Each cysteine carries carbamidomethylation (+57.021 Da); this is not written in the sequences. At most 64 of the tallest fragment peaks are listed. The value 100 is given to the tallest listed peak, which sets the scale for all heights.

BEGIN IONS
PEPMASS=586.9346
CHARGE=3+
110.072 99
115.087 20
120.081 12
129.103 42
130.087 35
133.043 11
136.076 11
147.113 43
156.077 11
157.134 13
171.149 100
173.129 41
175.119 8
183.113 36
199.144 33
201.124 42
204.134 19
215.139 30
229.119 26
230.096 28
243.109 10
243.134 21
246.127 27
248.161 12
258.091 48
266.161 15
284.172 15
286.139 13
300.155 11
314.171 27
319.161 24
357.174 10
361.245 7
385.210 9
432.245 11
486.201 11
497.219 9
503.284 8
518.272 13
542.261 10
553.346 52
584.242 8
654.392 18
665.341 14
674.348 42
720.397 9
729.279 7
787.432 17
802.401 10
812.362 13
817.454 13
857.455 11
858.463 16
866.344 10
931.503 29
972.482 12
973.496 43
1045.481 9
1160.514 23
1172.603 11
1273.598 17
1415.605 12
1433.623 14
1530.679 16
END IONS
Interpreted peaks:
147.11 → y_1 +K
284.17 → y_2 +H
518.27 → y_4 +SF
665.34 → y_5 +F
802.40 → y_6 +H
1045.48 → y_8 +EN
1160.51 → y_9 +D
1273.60 → y_10 +I
1433.62 → y_11 +C
1530.68 → y_12 +P
229.12 → b_2 +LD
486.20 → b_4 +PC
129.10 → y_1-H2O
130.09 → y_1-NH3
266.16 → y_2-H2O
1415.61 → y_11-H2O
201.12 → a_2
110.07 → immonium H
120.08 → immonium F
133.04 → immonium C(cam)
What it could be:
* LDPCIDENHFSFHK | 99%
Elemental formula: C78H111N21O24S; Calculated mass: 1757.7832 Da; Precursor mass error: -0.7 ppm; Share of listed intensity explained: 34%; Backbone bonds with an ion: 10 of 13

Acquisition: The study covers Spodoptera frugiperda and Trichoplusia ni. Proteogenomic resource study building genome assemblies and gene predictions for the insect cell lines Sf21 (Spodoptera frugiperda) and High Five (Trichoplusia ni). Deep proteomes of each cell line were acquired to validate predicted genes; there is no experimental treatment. Recorded for this sample: strain: Sf21; material: cells; extract: tryptic peptides, high pH reversed-phase prefractionated; method: MaxQuant Andromeda peak list, HCD FTMS. The digest was prepared with trypsin. Multiply charged fragments may be listed at their singly charged m/z, since the data were charge-deconvoluted.